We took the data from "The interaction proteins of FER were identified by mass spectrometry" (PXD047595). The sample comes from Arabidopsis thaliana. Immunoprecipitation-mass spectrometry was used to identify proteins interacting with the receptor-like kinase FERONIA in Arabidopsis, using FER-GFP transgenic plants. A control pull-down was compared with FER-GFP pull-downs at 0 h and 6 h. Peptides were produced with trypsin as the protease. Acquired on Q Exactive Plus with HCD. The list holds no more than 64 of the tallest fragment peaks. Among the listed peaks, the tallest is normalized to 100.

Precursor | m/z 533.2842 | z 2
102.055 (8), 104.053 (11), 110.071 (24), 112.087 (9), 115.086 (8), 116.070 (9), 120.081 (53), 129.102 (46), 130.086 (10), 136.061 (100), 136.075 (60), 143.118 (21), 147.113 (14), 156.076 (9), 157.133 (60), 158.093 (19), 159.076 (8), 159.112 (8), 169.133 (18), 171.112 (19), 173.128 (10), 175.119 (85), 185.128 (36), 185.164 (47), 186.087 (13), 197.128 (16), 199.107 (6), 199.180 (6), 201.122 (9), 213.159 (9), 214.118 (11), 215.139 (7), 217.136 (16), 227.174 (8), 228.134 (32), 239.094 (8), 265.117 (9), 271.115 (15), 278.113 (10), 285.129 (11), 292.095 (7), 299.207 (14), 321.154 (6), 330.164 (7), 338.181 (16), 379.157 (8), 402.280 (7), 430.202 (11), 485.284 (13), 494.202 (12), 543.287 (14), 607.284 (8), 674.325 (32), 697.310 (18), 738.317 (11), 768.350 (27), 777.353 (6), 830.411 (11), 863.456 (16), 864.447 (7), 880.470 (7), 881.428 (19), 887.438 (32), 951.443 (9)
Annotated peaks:
ion	m/z
E immonium	102.055
R-NH3 immonium	112.087
Y immonium	136.075
a2+	157.133
y1-NH3+	158.093
y1+	175.119
b2+	185.128
y2-NH3+	321.154
y2+	338.181
y5+	697.310
y6+	768.350
y7+	881.428
Call: AIIATEEYR
Estimated confidence: 0.99
Other candidates: none in contention
Mods: none; Chemical formula: C47H76N12O16; Monoisotopic mass: 1064.5502 Da; Backbone bonds with an ion: 5 of 8; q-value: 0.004; Termini: one end was not made by the enzyme; Order not fixed by the main ion series: A1-I2, T5-E7